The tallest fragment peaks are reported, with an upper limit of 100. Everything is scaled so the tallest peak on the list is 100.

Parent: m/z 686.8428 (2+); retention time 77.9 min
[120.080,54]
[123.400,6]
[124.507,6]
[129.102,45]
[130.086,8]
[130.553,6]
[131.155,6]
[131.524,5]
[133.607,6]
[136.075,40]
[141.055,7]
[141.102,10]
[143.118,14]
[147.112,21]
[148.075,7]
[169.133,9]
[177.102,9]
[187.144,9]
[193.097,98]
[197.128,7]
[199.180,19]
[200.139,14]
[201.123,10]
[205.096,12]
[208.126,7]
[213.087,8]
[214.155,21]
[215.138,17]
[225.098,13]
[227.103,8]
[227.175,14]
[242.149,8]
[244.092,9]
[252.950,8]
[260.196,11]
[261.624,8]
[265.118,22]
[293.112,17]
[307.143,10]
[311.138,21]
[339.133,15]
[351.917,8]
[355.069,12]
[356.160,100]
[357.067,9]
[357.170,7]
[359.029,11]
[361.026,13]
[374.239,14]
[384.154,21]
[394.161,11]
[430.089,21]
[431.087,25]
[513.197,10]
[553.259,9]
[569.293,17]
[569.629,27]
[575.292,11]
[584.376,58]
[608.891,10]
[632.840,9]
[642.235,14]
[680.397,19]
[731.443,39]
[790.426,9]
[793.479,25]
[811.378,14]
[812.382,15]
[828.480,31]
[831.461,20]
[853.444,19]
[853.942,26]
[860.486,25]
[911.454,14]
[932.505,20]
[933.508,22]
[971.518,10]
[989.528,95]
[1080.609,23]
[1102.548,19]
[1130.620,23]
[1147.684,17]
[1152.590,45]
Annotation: 147.112 (y(1) +K) | 260.196 (y(2) +L) | 374.239 (y(3) +N) | 584.376 (y(5) +PI) | 731.443 (y(6) +F) | 860.486 (y(7) +E) | 989.528 (y(8) +E) | 1152.590 (y(9) +Y) | 384.154 (b(2) +(+57.02)-YY) | 513.197 (b(3) +E) | 642.235 (b(4) +E) | 129.102 (y(1)-H2O) | 130.086 (y(1)-NH3) | 971.518 (y(8)-H2O) | 193.097 (a(1)) | 356.160 (a(2)) | 265.118 (int(YE-CO)) | 293.112 (int(YE)) | 120.080 (immonium F) | 136.075 (immonium Y)
Plausible peptides:
* (+57.02)-YYEEFPINLK (0.85)
* something unlisted (0.15)
Modifications: carbamidomethylation on the N-terminus
Formula: C66H93N13O19
Monoisotopic mass: 1371.6711 Da
Mass error: -0.0 ppm
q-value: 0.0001

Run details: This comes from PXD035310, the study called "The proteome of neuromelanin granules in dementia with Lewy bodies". Sample from Homo sapiens. Proteins were digested with trypsin. These are HCD spectra acquired on Orbitrap Fusion Lumos.